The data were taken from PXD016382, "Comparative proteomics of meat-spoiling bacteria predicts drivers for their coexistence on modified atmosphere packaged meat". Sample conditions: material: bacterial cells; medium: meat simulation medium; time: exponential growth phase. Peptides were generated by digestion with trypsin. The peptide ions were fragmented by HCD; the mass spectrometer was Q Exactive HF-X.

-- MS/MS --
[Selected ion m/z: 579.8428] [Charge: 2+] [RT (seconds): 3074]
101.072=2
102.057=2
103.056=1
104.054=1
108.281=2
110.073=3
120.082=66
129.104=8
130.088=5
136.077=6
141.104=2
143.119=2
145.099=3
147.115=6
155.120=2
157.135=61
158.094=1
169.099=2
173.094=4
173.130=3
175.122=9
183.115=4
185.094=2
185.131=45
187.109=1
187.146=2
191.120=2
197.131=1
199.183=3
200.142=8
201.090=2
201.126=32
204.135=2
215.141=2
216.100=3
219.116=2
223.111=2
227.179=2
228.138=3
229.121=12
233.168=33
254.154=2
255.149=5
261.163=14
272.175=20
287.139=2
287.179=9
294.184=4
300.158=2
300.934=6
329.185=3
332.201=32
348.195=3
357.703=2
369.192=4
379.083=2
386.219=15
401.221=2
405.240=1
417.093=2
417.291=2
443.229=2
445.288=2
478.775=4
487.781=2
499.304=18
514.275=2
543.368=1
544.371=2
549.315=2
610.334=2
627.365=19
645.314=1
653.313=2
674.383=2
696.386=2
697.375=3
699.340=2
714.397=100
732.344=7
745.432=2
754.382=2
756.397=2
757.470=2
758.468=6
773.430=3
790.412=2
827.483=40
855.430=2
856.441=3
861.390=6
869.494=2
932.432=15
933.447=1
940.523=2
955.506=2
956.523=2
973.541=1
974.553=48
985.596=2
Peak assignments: 101.07 = Imm-Q; 120.08 = Imm-F; 157.14 = a2+; 158.09 = y1-NH3+; 173.13 = internal LS-CO; 175.12 = y1+; 183.12 = internal LS-H2O; 185.13 = b2+; 200.14 = internal LN-CO; 201.13 = internal LS; 216.10 = internal SQ; 228.14 = internal LN; 233.17 = internal IF-CO; 255.15 = y2-NH3+; 261.16 = internal IF; 272.18 = y2+; 329.19 = internal LSQ; 332.20 = b3+; 348.20 = internal FLS; 357.70 = y6++; 369.19 = y3-NH3+; 386.22 = y3+; 405.24 = y7-H2O++; 417.29 = a4+; 443.23 = internal SQLN; 445.29 = b4+; 478.78 = y8-H2O++; 487.78 = y8++; 499.30 = y4+; 610.33 = y5-NH3+; 627.37 = y5+; 696.39 = y6-H2O+; 697.38 = y6-NH3+; 714.40 = y6+; 827.48 = y7+; 869.49 = b8-H2O+; 974.55 = y8+
Proposed sequence: AIFLSQLNPR (confidence 99%)
Formula: C53H87N15O14
Intensity explained: 76%
Observed mass: 1157.671 Da
Residues the ladder does not order: A1-I2